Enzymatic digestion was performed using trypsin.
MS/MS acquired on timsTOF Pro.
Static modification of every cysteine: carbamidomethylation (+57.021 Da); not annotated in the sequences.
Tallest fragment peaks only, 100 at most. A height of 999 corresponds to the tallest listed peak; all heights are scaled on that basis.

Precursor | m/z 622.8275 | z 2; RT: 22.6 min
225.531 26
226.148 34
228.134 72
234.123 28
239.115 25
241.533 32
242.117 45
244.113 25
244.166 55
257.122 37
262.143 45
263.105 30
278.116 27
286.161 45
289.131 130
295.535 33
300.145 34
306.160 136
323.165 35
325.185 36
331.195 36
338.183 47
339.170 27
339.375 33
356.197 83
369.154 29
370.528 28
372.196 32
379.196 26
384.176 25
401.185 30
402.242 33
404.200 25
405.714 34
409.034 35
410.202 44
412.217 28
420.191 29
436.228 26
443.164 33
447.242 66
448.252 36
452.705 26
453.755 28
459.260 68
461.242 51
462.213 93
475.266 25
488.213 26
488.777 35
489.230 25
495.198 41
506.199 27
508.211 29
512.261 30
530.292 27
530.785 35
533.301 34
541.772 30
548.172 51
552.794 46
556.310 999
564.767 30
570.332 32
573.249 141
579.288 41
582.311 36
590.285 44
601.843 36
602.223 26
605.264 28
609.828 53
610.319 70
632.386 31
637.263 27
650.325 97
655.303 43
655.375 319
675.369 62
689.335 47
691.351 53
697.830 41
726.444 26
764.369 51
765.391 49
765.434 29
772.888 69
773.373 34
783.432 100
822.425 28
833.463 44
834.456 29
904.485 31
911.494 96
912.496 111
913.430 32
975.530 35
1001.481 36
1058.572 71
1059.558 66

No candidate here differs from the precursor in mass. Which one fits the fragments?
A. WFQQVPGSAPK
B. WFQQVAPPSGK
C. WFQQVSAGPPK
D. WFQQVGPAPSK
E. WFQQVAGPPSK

A: WFQQVPGSAPK. The b and y ions that match come to 11 for A, 7 for B, 9 for C, 9 for D and 8 for E.

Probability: 0.99
Annotation: 228.13 internal QV | 244.17 y2 | 257.12 internal QQ | 306.16 a2 | 325.19 internal QVP | 402.24 y4 | 410.20 internal PGSAP | 447.24 y9-H2O^2 | 459.26 y5 | 462.21 b3 | 556.31 y6 | 573.25 b4-NH3 | 655.38 y7 | 689.34 b5 | 765.43 y8-H2O | 783.43 y8 | 911.49 y9 | 912.50 y9 isotope | 913.43 b8-NH3 | 1001.48 b9 | 1058.57 y10